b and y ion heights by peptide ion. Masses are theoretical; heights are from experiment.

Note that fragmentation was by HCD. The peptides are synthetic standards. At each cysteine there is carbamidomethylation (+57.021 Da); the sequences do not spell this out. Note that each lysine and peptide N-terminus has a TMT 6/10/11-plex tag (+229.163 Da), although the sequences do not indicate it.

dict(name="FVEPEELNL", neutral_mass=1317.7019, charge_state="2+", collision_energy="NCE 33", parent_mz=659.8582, x=[1187.615, 1073.572, 960.488, 942.478, 831.445, 714.367, 702.402, 605.350, 476.307, 377.239, 359.229, 246.145, 132.102], intensity=[2, 20, 92, 5, 47, 1, 4, 100, 15, 7, 2, 22, 4], ion=["b8", "b7", "b6", "y8", "b5", "y6", "b4", "b3", "b2", "b1", "y3", "y2", "y1"])

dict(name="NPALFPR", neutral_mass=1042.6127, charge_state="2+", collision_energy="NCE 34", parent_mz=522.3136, x=[772.456, 700.414, 625.387, 603.361, 532.324, 512.303, 441.266, 419.240, 350.711, 344.213, 272.172, 175.119], intensity=[43, 85, 100, 9, 10, 82, 10, 11, 2, 96, 32, 31], ion=["b5", "y6", "b4", "y5", "y4", "b3", "b2", "y3", "y6 2+", "b1", "y2", "y1"])

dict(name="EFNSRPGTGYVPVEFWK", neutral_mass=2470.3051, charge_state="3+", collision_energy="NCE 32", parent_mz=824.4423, x=[1762.896, 1633.854, 1608.862, 1437.732, 1353.740, 1338.664, 1296.719, 1133.656, 1057.057, 1048.526, 1034.587, 1017.531, 983.523, 955.486, 937.534, 926.501, 881.952, 863.457, 838.466, 817.430, 804.935, 767.896, 719.370, 709.423, 707.356, 669.836, 620.324, 588.304, 567.331, 562.355, 559.793, 517.797, 509.269, 506.281, 432.232, 376.276, 359.213], intensity=[1, 3, 8, 23, 4, 7, 3, 7, 23, 10, 100, 3, 7, 26, 16, 5, 62, 10, 44, 22, 3, 16, 75, 51, 5, 48, 8, 8, 3, 52, 4, 27, 3, 5, 33, 62, 22], ion=["b14", "b13", "y12", "b11", "y9", "b10", "y8", "y7", "y16 2+", "b16 2+", "y6", "b7", "y15 2+", "b15 2+", "y5", "y14 2+", "b14 2+", "b5", "y4", "b13 2+", "y12 2+", "b12 2+", "b11 2+", "y3", "b4", "b10 2+", "b3", "b9 2+", "y7 2+", "y2", "b8 2+", "y6 2+", "b7 2+", "b2", "b5 2+", "y1", "b1"])

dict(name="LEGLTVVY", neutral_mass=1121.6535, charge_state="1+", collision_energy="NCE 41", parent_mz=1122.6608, x=[842.518, 743.450, 642.402, 529.318, 472.297, 343.254, 281.150, 182.081], intensity=[4, 40, 66, 100, 70, 48, 1, 1], ion=["b6", "b5", "b4", "b3", "b2", "b1", "y2", "y1"])

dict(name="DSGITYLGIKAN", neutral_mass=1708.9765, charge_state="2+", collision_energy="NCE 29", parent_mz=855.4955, x=[1365.794, 1278.762, 1221.740, 1149.635, 1108.656, 1036.551, 1007.609, 979.530, 866.446, 844.545, 789.469, 753.950, 731.461, 703.382, 674.440, 602.335, 561.356, 489.251, 432.229, 345.197], intensity=[9, 6, 3, 13, 23, 19, 16, 28, 32, 23, 90, 100, 42, 29, 7, 41, 33, 24, 18, 43], ion=["y11", "y10", "y9", "b9", "y8", "b8", "y7", "b7", "b6", "y6", "b11 2+", "b10 2+", "y5", "b5", "y4", "b4", "y3", "b3", "b2", "b1"])

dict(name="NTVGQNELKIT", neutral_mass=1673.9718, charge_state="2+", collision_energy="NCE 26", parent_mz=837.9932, x=[1331.773, 1230.725, 1131.657, 1085.579, 1074.636, 972.495, 946.577, 843.452, 832.534, 778.464, 729.409, 721.922, 703.492, 601.351, 590.407, 544.329, 445.261, 344.213], intensity=[10, 11, 29, 9, 3, 13, 9, 6, 5, 100, 9, 64, 11, 5, 11, 21, 16, 13], ion=["y10", "y9", "y8", "b8", "y7", "b7", "y6", "b6", "y5", "b10 2+", "b5", "b9 2+", "y4", "b4", "y3", "b3", "b2", "b1"])

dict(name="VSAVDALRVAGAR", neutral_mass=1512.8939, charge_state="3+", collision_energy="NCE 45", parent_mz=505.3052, x=[885.524, 813.505, 772.440, 701.403, 593.339, 586.376, 521.316, 487.308, 473.283, 416.271, 407.256, 374.215, 371.738, 329.239, 315.196, 303.178, 246.156, 175.119], intensity=[7, 3, 37, 100, 12, 26, 11, 90, 58, 50, 80, 47, 5, 32, 6, 17, 4, 98], ion=["b7", "y8", "b6", "b5", "y12 2+", "b4", "b8 2+", "b3", "y5", "b2", "y8 2+", "y4", "y7 2+", "b1", "y6 2+", "y3", "y2", "y1"])

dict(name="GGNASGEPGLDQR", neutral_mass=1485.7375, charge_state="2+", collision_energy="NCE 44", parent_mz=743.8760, x=[1184.574, 1029.496, 958.459, 956.464, 899.442, 871.427, 802.389, 685.363, 673.347, 616.325, 529.293, 458.256, 418.204, 344.213, 303.178, 287.192, 175.119], intensity=[1, 1, 1, 3, 2, 2, 17, 17, 17, 15, 16, 26, 2, 10, 100, 10, 43], ion=["b11", "y10", "y9", "b9", "b8", "y8", "b7", "y6", "b6", "b5", "b4", "b3", "y3", "b2", "y2", "b1", "y1"])

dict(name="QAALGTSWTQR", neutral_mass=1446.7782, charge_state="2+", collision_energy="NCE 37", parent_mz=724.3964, x=[1273.674, 1145.615, 1090.564, 1044.568, 1019.527, 948.490, 858.488, 835.406, 778.384, 771.456, 677.337, 670.409, 613.387, 590.305, 500.303, 429.266, 404.225, 358.229, 303.178, 175.119], intensity=[22, 9, 85, 13, 47, 36, 48, 48, 10, 31, 11, 29, 47, 10, 79, 58, 9, 100, 12, 80], ion=["b10", "b9", "y10", "b8", "y9", "y8", "b7", "y7", "y6", "b6", "y5", "b5", "b4", "y4", "b3", "b2", "y3", "b1", "y2", "y1"])

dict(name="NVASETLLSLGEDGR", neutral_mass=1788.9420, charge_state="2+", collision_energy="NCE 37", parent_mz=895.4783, x=[1615.838, 1558.816, 1446.743, 1347.675, 1314.747, 1276.638, 1189.606, 1144.641, 1060.563, 1057.609, 959.516, 944.525, 846.432, 831.441, 733.348, 730.393, 646.315, 601.351, 533.231, 514.319, 476.210, 443.282, 347.167, 344.213, 232.140, 175.119], intensity=[3, 3, 7, 16, 1, 11, 4, 5, 10, 11, 5, 19, 7, 25, 11, 19, 6, 11, 9, 25, 1, 34, 15, 58, 100, 12], ion=["b14", "b13", "y14", "y13", "b11", "y12", "y11", "b9", "y10", "b8", "y9", "b7", "y8", "b6", "y7", "b5", "y6", "b4", "y5", "b3", "y4", "b2", "y3", "b1", "y2", "y1"])